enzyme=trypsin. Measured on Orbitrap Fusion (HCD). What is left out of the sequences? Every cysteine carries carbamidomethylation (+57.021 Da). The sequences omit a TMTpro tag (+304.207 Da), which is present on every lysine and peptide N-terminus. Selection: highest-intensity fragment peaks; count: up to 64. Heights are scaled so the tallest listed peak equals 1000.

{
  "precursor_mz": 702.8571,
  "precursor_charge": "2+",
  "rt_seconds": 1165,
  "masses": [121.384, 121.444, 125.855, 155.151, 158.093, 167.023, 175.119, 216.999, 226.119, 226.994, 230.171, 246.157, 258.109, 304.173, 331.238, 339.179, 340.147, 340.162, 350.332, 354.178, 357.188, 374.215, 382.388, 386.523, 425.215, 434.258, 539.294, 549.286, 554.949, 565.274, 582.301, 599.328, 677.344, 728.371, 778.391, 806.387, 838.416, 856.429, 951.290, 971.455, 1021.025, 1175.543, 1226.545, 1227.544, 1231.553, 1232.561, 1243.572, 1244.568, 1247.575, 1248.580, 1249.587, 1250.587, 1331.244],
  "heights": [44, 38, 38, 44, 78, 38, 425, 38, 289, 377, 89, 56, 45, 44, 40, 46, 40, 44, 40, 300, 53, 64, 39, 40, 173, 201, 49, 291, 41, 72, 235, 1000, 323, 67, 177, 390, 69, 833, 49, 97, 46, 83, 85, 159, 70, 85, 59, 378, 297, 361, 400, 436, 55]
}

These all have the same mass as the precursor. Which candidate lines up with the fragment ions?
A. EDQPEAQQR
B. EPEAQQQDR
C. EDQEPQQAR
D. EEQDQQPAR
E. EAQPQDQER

C.

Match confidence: 0.99
Assignments: 175.119 [y1], 246.157 [y2], 374.215 [y3], 599.328 [y5], 728.371 [y6], 856.429 [y7], 971.455 [y8], 434.258 [b1], 549.286 [b2], 677.344 [b3], 806.387 [b4], 158.093 [y1-17], 357.188 [y3-17], 582.301 [y5-17], 838.416 [y7-18], 778.391 [a4], 226.119 [PQ internal], 258.109 [QE internal], 354.178 [PQQ internal], 425.215 [PQQA internal]